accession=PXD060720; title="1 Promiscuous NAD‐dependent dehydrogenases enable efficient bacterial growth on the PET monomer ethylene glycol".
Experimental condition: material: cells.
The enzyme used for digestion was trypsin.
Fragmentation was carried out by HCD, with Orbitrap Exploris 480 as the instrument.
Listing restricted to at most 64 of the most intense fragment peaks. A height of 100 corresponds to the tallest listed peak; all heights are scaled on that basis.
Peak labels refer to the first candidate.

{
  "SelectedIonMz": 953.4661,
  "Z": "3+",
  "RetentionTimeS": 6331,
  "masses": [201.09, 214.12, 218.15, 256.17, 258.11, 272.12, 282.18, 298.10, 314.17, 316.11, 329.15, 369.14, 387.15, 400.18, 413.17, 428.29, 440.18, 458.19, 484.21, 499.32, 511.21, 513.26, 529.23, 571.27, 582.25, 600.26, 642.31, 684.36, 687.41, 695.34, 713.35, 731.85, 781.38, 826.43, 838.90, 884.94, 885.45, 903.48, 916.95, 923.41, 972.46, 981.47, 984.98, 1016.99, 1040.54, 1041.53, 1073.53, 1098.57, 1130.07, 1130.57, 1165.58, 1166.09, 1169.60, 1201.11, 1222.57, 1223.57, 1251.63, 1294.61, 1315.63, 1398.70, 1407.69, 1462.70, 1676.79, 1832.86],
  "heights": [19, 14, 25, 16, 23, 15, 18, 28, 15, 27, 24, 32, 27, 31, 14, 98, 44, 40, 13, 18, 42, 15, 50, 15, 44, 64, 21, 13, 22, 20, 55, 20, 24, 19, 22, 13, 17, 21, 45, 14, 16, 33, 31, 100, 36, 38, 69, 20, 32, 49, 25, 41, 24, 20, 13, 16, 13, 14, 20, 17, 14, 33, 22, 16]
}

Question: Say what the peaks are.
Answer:
- 218.15: y2 +AK
- 428.29: y4 +PL
- 499.32: y5 +A
- 687.41: y7 +ST
- 903.48: y9 +TD
- 1040.54: y10 +H
- 1315.63: y12 +M[+15.9949]Q
- 1462.70: y13 +F
- 731.85: y13 2+
- 781.38: y14 2+ +V
- 1676.79: y15 +D
- 838.90: y15 2+
- 1832.86: y17 +GV
- 916.95: y17 2+
- 981.47: y18 2+ +E
- 1016.99: y19 2+ +A
- 1073.53: y20 2+ +I
- 1130.07: y21 2+ +L
- 1165.58: y22 2+ +A
- 1201.11: y23 2+ +A
- 201.09: b2 +EA
- 316.11: b3 +D
- 387.15: b4 +A
- 458.19: b5 +A
- 529.23: b6 +A
- 600.26: b7 +A
- 713.35: b8 +L
- 826.43: b9 +I
- 1251.63: y12-CH4SO
- 1398.70: y13-CH4SO
- 884.94: y17-CH4SO 2+
- 972.46: y18-H2O 2+
- 984.98: y19-CH4SO 2+
- 1041.53: y20-CH4SO 2+
- 298.10: b3-H2O
- 369.14: b4-H2O
- 440.18: b5-H2O
- 511.21: b6-H2O
- 582.25: b7-H2O
- 695.34: b8-H2O
- 214.12: internal AAA
- 256.17: internal AAL
- 258.11: internal ADA
- 272.12: internal GVD
- 282.18: internal APL
- 314.17: internal IAE
- 329.15: internal ADAA
- 1130.57: y21 2+ iso1
- 1166.09: y22 2+ iso1

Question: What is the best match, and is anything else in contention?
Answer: {"EADAAAALIAEGVDVFM[+15.9949]QHTDSTAPLAK": "high, 99%"}

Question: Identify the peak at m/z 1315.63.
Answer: m/z 1315.63, ion y12, the last 12 residues (MQHTDSTAPLAK), charge 1+.

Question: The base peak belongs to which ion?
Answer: That's y19 2+ at m/z 1016.99, in other words the last 19 residues (AEGVDVFMQHTDSTAPLAK), charge 2+.

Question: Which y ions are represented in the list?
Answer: y2, y4, y5, y7, y9, y10, y12, y13, y14, y15, y17, y18, y19, y20, y21, y22 and y23.